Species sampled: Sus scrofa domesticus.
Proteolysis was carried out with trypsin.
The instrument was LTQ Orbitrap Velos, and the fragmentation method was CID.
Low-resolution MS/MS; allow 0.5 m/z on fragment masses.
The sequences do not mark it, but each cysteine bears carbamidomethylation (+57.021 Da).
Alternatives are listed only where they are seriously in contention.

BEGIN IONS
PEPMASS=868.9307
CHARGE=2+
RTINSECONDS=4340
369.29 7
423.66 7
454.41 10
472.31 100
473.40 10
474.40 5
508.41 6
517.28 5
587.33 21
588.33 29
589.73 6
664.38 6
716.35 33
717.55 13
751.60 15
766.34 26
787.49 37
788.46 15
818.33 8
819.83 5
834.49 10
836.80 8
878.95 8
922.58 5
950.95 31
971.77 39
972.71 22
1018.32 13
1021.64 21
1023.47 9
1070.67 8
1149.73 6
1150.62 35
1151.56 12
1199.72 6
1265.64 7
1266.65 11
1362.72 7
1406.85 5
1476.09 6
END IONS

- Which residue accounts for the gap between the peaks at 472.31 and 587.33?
  The residue mass of aspartate (D) is 115.03, which matches the gap of 115.02.

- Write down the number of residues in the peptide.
  Its length is 15 residues.

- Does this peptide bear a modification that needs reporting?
  Yes, the following: oxidation on M2.

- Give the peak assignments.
  472.31 → y4+
971.77 → y9+
787.49 → y7+
1150.62 → b10+
716.35 → y6+
766.34 → b6+
972.71 → y9+ M+1
1021.64 → b9+
587.33 → y5+
788.46 → y7+ M+1
717.55 → y6+ M+1
1151.56 → b10+ M+1
454.41 → y4-H2O+
473.40 → y4+ M+1
1070.67 → y10+
1265.64 → b11+
1362.72 → b12+
922.58 → a8+

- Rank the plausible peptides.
  DM[+15.9949]IYQVLAAEDPSLR
Confidence: 99%

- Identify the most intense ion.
  Assignment for m/z 472.31: y4+, i.e. the last 4 residues (PSLR), charge 1+.

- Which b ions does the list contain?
  b6, b9, b10, b11 and b12.

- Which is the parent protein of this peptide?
  Sepiapterin reductase (SPR, A0A480ZCU6), residues 184 to 198; the same sequence is also encoded elsewhere (other genes: 5).